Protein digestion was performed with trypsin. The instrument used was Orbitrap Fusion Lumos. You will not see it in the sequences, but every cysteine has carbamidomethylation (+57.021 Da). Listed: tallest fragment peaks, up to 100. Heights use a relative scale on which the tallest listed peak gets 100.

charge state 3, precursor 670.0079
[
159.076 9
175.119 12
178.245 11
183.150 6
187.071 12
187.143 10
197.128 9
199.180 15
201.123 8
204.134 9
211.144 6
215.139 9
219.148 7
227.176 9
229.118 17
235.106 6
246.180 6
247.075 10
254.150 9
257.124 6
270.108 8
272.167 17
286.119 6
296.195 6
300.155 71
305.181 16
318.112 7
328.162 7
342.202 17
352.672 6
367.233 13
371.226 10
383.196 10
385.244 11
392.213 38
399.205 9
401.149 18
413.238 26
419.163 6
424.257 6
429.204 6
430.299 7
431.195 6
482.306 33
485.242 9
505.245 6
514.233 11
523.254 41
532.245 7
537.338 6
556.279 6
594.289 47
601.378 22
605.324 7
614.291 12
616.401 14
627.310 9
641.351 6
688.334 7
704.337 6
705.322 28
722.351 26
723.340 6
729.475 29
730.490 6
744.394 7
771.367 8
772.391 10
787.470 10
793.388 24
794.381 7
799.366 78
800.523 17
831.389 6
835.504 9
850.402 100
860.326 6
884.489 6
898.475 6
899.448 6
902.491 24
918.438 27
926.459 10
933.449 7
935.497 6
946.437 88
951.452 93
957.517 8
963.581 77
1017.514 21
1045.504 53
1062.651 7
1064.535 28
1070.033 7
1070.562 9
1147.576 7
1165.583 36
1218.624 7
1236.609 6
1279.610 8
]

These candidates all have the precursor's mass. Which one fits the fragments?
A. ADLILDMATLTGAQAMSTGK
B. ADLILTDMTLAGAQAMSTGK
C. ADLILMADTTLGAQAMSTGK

The answer is ADLILDMATLTGAQAMSTGK, option A. Matched b and y fragment ions: 17 for A, 11 for B and 14 for C.

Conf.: 0.99
Peak identities: 204.134 [y(2)], 305.181 [y(3)], 392.213 [y(4)], 523.254 [y(5)], 594.289 [y(6)], 722.351 [y(7)], 793.388 [y(8)], 850.402 [y(9)], 951.452 [y(10)], 1064.535 [y(11)], 1165.583 [y(12)], 1236.609 [y(13)], 187.071 [b(2)], 300.155 [b(3)], 413.238 [b(4)], 641.351 [b(6)], 772.391 [b(7)], 505.245 [y(5)-H2O], 704.337 [y(7)-H2O], 705.322 [y(7)-NH3], 352.672 [y(7)-H2O++], 933.449 [y(10)-H2O], 1147.576 [y(12)-H2O], 1218.624 [y(13)-H2O], 926.459 [b(9)-H2O], 159.076 [a(2)], 385.244 [a(4)], 744.394 [a(7)], 187.143 [TL-CO internal], 197.128 [TL-H2O internal], 199.180 [LI-CO internal], 201.123 [DL-CO internal], 215.139 [TL internal], 227.176 [LI internal], 229.118 [DL internal], 247.075 [DM internal], 257.124 [GAQ internal], 318.112 [DMA internal], 328.162 [GAQA internal], 342.202 [DLI internal], 431.195 [LDMA internal]
Another precursor seems to contribute: DRVNEGQFVYALSVAIVK, 3+, precursor 670.03. Ions: 246.180 [y(2)], 430.299 [y(4)], 485.242 [b(4)], 614.291 [b(5)], 616.401 [y(6)], 799.366 [b(7)], 800.523 [y(8)], 946.437 [b(8)], 963.581 [y(9)], 1045.504 [b(9)], 1062.651 [y(10)], 1279.610 [b(11)]